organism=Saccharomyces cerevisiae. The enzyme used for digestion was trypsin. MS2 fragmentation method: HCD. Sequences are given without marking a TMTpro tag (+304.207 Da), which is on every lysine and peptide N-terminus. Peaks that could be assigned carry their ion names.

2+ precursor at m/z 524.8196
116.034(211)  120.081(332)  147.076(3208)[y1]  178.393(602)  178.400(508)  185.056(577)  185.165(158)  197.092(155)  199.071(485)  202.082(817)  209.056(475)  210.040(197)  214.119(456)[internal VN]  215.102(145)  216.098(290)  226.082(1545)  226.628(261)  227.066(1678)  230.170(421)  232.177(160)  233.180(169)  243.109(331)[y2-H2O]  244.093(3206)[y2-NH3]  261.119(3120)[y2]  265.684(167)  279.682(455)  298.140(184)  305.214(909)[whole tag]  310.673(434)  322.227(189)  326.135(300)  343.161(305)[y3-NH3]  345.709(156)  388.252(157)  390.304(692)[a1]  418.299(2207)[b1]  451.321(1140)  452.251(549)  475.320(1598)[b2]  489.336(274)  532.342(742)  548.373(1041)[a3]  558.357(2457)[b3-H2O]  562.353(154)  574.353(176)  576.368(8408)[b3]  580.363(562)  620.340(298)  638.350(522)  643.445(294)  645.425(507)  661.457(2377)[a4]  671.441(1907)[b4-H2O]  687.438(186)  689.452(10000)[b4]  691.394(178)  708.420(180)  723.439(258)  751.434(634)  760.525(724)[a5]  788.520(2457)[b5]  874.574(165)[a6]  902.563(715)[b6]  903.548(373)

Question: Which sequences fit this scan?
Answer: {"LGTLVNQ": 0.99}